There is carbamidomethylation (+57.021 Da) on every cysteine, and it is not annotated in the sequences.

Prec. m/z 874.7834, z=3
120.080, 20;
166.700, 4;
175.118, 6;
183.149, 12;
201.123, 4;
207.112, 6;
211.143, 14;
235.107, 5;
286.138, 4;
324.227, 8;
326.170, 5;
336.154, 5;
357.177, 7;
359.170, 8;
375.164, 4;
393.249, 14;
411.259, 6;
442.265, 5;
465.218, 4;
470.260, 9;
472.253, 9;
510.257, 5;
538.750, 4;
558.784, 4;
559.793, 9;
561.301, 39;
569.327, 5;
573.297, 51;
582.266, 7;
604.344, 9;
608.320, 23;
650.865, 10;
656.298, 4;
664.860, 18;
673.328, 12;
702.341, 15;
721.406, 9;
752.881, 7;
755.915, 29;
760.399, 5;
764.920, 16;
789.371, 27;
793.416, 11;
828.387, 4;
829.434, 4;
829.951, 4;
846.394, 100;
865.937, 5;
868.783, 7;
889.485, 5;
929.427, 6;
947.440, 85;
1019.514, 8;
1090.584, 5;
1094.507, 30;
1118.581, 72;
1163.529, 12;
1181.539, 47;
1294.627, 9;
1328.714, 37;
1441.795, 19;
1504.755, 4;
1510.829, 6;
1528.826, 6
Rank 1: VGEALVSHPEVPLISFTGSQ(+0.98)PTAER - almost certain
PTMs: deamidation on Q20; Elemental formula: C116H184N30O39; Explained intensity: 85%; Species: Homo sapiens; Observed mass: 2621.328 Da
Explained peaks:
175.118: y1
573.297: y5
702.341: y6
789.371: y7
846.394: y8
947.440: y9
1094.507: y10
1181.539: y11
1294.627: y12
1504.755: y14
752.881: y14 2+
286.138: b3
357.177: b4
470.260: b5
569.327: b6
793.416: b8
1019.514: b10
510.257: b10 2+
1118.581: b11
559.793: b11 2+
608.320: b12 2+
1328.714: b13
664.860: b13 2+
1441.795: b14
721.406: b14 2+
1528.826: b15
764.920: b15 2+
828.387: y8-H2O
929.427: y9-H2O
465.218: y9-H2O 2+
538.750: y10-H2O 2+
1163.529: y11-H2O
582.266: y11-H2O 2+
1510.829: b15-H2O
755.915: b15-H2O 2+
442.265: a5
1090.584: a11
868.783: precursor-H2O 3+
183.149: internal-PL-CO
201.123: internal-IS
207.112: internal-SF-CO
211.143: internal-PL
235.107: internal-SF
324.227: internal-PLI
326.170: internal-PEV
336.154: internal-SFT
411.259: internal-PLIS
120.080: F immonium

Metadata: The sample analysed here came from Homo sapiens. Conditions of this sample: clinical group: histologically normal; time: adult; material: liver; extract: basic reversed-phase peptide fractionation; method: basic reversed-phase fractionation, LTQ Orbitrap Velos; fraction: 18. The proteins underwent trypsin digestion. Frag. method: HCD.